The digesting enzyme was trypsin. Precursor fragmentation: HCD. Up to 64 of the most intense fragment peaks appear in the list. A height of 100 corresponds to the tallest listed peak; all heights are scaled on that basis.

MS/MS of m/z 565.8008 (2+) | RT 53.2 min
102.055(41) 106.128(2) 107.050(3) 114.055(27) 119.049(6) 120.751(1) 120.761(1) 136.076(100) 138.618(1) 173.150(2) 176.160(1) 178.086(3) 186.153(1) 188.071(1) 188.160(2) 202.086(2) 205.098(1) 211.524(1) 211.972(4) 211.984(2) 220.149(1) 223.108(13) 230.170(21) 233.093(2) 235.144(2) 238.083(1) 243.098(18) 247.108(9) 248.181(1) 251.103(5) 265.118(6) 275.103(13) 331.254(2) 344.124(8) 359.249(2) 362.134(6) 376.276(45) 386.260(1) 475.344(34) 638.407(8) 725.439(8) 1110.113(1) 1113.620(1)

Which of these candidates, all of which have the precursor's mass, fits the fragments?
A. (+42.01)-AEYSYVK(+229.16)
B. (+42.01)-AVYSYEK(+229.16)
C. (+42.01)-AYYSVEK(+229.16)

The answer is A.

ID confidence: very high
Annotated peaks:
ion	m/z
imm. E	102.055
b1	114.055
imm. Y	136.076
int YS-CO	223.108
whole tag	230.170
int YS-H2O	233.093
b2	243.098
int YS	251.103
y1-NH3	359.249
y1	376.276
y2	475.344
y3	638.407
y4	725.439